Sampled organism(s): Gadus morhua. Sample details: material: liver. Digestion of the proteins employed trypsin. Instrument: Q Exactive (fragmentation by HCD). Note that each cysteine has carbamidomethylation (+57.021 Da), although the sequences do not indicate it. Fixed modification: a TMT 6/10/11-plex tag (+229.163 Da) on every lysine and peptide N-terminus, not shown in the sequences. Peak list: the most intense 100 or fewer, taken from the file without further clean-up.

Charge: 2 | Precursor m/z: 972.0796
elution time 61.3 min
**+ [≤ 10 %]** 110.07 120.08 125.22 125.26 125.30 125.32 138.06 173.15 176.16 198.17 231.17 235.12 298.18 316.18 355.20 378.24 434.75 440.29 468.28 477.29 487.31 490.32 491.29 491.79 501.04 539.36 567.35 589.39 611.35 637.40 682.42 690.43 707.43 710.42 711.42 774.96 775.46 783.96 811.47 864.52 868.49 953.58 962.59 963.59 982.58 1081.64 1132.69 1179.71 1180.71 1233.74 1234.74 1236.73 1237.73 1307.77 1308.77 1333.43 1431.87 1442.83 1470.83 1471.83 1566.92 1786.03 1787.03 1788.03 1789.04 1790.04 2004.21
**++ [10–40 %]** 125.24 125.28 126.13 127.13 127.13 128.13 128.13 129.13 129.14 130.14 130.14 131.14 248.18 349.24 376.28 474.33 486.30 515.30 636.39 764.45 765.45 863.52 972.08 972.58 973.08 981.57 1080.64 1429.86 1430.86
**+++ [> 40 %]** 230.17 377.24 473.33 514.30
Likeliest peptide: FHPVTGLVVGAYPK - 0.99
Modified residues: only the fixed ones | Elemental formula: C88[13C]8H149N19[15N]2O21 | Monoisotopic mass: 1942.1446 Da | Intensity explained: 87% | Protein: Hemopexin (LOC115542094, A0A8C5ABJ4) | Organism: Gadus morhua | Measured neutral mass: 1942.145 Da | Residues the ladder does not order: none
Annotation:
376.28 → y1+
473.33 → y2+
636.39 → y3+
707.43 → y4+
764.45 → y5+
863.52 → y6+
962.59 → y7+
1132.69 → y9+
1233.74 → y10+
1429.86 → y12+
1566.92 → y13+
783.96 → y13++
377.24 → b1+
514.30 → b2+
611.35 → b3+
710.42 → b4+
811.47 → b5+
868.49 → b6+
981.57 → b7+
491.29 → b7++
1080.64 → b8+
1179.71 → b9+
1236.73 → b10+
1307.77 → b11+
1470.83 → b12+
774.96 → y13-H2O++
349.24 → a1+
486.30 → a2+
682.42 → a4+
953.58 → a7+
1442.83 → a12+
972.08 → precursor++
235.12 → int HP
298.18 → int PVT
355.20 → int PVTG
468.28 → int PVTGL
567.35 → int PVTGLV
110.07 → H immonium
120.08 → F immonium
230.17 → intact tag
126.13 → reporter ion
127.13 → reporter ion
127.13 → reporter ion
128.13 → reporter ion
128.13 → reporter ion
129.13 → reporter ion
129.14 → reporter ion
130.14 → reporter ion
130.14 → reporter ion
131.14 → reporter ion
231.17 → intact tag isotope
378.24 → b1+ isotope
474.33 → y2+ isotope
487.31 → a2+ isotope
491.79 → b7++ isotope
515.30 → b2+ isotope
637.40 → y3+ isotope
711.42 → b4+ isotope
765.45 → y5+ isotope
775.46 → y13-H2O++ isotope
864.52 → y6+ isotope
963.59 → y7+ isotope
972.58 → precursor++ isotope
973.08 → precursor++ 2nd isotope
982.58 → b7+ isotope
1081.64 → b8+ isotope
1180.71 → b9+ isotope
1234.74 → y10+ isotope
1237.73 → b10+ isotope
1308.77 → b11+ isotope
1430.86 → y12+ isotope
1431.87 → y12+ 2nd isotope
1471.83 → b12+ isotope